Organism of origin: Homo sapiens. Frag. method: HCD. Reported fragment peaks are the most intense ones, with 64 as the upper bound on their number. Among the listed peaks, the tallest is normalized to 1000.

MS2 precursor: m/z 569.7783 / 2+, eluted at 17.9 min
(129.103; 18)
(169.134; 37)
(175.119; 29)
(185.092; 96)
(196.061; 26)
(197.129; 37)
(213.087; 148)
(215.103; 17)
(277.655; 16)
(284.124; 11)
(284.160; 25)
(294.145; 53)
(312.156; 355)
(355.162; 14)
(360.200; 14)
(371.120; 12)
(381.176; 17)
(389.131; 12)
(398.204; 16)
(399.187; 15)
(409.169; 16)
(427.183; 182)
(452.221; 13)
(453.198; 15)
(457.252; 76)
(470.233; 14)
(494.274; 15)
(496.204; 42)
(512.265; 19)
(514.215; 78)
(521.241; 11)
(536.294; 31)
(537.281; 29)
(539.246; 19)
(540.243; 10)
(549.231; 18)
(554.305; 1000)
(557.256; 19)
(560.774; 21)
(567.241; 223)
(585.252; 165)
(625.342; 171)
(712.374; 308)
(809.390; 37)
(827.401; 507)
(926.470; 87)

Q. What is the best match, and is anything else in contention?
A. DPVDSAPPGQR, probability 0.99

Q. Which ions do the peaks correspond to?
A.
169.134 int(PV-CO)
175.119 y1
185.092 a2
197.129 int(PV)
213.087 b2
215.103 int(VD)
277.655 y5++
284.160 a3
294.145 b3-H2O
312.156 b3
360.200 y3
399.187 a4
409.169 b4-H2O
427.183 b4
457.252 y4
496.204 b5-H2O
512.265 y10++
514.215 b5
537.281 y5-NH3
554.305 y5
557.256 a6
560.774 precursor-H2O++
567.241 b6-H2O
585.252 b6
625.342 y6
712.374 y7
809.390 y8-H2O
827.401 y8
926.470 y9